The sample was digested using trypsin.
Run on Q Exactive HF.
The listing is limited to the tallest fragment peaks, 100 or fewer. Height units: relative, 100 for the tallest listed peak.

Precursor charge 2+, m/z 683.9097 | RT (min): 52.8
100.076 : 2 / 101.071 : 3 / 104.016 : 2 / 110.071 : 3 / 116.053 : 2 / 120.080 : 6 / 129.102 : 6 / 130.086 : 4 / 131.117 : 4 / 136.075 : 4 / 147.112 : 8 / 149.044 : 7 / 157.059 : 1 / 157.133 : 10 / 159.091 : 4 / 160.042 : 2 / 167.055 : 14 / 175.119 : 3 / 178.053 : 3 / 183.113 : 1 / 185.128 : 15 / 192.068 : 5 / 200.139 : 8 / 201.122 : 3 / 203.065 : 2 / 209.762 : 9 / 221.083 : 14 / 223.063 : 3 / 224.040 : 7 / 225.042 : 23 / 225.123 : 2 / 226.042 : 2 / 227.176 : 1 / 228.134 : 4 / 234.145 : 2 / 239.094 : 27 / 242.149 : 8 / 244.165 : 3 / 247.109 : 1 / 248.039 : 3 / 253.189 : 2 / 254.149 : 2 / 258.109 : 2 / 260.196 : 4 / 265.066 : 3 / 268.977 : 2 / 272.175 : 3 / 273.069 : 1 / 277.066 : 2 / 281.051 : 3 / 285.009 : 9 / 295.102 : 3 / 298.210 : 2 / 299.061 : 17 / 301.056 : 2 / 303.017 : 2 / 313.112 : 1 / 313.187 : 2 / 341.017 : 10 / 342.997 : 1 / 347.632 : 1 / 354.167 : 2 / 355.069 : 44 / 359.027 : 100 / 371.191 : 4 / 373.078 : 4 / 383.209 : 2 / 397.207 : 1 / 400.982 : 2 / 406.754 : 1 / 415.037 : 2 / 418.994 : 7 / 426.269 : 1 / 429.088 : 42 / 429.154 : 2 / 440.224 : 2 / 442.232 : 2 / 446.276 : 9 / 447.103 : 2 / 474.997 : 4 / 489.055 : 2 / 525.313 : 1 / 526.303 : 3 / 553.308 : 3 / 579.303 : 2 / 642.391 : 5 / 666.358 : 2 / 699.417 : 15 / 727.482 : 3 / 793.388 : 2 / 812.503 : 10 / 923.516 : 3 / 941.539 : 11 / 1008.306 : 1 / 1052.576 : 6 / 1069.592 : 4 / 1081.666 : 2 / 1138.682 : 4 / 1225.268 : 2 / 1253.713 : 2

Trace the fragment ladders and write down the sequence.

The 2+ precursor at m/z 683.9097 corresponds to a neutral mass of 1365.805 Da.

The y ions, taken from the C-terminus, build up from water plus a proton (19.018):
y1 147.112: +128.094 = K
y2 260.196: +113.084 = L/I
y3 446.276: +186.080 = W
y5 642.391: +196.115 = possibly P + V
y6 699.417: +57.026 = G
y7 812.503: +113.086 = L/I
y8 941.539: +129.036 = E
y9 1069.592: +128.053 = Q
y11 1253.713: +184.121 = possibly A + L/I
The gap from the last y ion to the whole peptide (MH+) is 113.10, which corresponds to L/I

With a proton (1.007) as the starting point, the b ladder from the N-terminus reads:
b2 185.128: +184.121 = possibly A + L/I
b3 298.210: +113.082 = L/I
b4 426.269: +128.059 = Q

Joining the ladders at b 185.128 and y 1253.713: 71.02 = A

Partial sequence: LALQELG<gap 196.115>WLK. L = Leu or Ile.

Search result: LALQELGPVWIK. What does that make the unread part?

- PV: calculated 196.121, observed 196.115
Its calculated mass is 1365.802 Da, and the precursor gives 1365.805.

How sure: 99%
Marked peaks: imm. Q 101.071, y1-H2O 129.102, y1-NH3 130.086, y1 147.112, a2 157.133, imm. W 159.091, b2 185.128, y2 260.196, b3 298.210, y7 2+ 406.754, b4 426.269, y3 446.276, y9-H2O 2+ 526.303, y5 642.391, y6 699.417, y7 812.503, y8-H2O 923.516, y8 941.539, y9-NH3 1052.576, y9 1069.592, y11 1253.713